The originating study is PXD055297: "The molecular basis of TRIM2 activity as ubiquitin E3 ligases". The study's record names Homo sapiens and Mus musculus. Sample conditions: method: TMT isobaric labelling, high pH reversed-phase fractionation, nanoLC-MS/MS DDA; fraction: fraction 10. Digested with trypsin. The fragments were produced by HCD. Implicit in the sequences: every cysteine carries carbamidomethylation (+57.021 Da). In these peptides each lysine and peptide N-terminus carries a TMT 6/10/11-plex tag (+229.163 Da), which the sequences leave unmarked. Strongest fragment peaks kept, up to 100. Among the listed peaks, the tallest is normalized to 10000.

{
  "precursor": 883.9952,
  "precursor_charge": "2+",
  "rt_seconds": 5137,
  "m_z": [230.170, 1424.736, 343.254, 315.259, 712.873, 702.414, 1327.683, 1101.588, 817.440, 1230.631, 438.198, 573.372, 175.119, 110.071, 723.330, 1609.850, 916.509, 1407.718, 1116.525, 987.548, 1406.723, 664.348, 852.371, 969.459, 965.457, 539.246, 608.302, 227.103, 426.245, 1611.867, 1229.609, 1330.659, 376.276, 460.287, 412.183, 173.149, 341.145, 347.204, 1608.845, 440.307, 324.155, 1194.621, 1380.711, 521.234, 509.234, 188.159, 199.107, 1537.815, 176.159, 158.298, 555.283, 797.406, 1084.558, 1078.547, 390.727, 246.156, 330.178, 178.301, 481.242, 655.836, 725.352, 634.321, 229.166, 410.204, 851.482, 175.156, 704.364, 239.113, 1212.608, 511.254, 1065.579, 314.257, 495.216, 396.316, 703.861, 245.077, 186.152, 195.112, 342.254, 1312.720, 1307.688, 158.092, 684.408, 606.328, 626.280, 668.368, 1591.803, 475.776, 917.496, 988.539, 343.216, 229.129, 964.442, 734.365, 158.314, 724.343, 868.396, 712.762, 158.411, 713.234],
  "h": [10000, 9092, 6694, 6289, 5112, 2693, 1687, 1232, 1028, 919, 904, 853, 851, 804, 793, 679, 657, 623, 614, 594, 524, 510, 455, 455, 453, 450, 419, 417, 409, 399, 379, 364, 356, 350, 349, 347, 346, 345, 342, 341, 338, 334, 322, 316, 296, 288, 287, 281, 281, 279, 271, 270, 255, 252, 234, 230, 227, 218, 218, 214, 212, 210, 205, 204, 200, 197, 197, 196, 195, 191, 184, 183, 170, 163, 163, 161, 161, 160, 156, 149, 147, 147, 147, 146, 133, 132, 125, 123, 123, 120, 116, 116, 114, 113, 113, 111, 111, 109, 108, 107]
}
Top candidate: IPPENAVDEILTAR
Assignment confidence: 99%
Monoisotopic mass: 1765.9777 Da
Explained intensity: 79%
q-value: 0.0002
Observed mass: 1765.976 Da
Stretches of unproven order: none
Annotated peaks:
y1+: 175.119
y2+: 246.156
y3+: 347.204
y4+: 460.287
y5+: 573.372
y6+: 702.414
y7+: 817.440
y8+: 916.509
y9+: 987.548
y10+: 1101.588
y11+: 1230.631
y12+: 1327.683
y12++: 664.348
y13+: 1424.736
y13++: 712.873
b1+: 343.254
b2+: 440.307
b6+: 851.482
b8+: 1065.579
b9+: 1194.621
y1-NH3+: 158.092
y2-NH3+: 229.129
y3-NH3+: 330.178
y6-H2O+: 684.408
y10-NH3+: 1084.558
y12-NH3++: 655.836
y13-H2O+: 1406.723
y13-NH3+: 1407.718
y13-H2O++: 703.861
y13-NH3++: 704.364
a1+: 315.259
internal-PP: 195.112
internal-PE-CO: 199.107
internal-PE: 227.103
internal-DE: 245.077
internal-PPE: 324.155
internal-PEN: 341.145
internal-PENA: 412.183
internal-PPEN: 438.198
internal-PPENA: 509.234
internal-PENAV: 511.254
internal-PPENAV: 608.302
internal-PENAVD: 626.280
intact tag: 230.170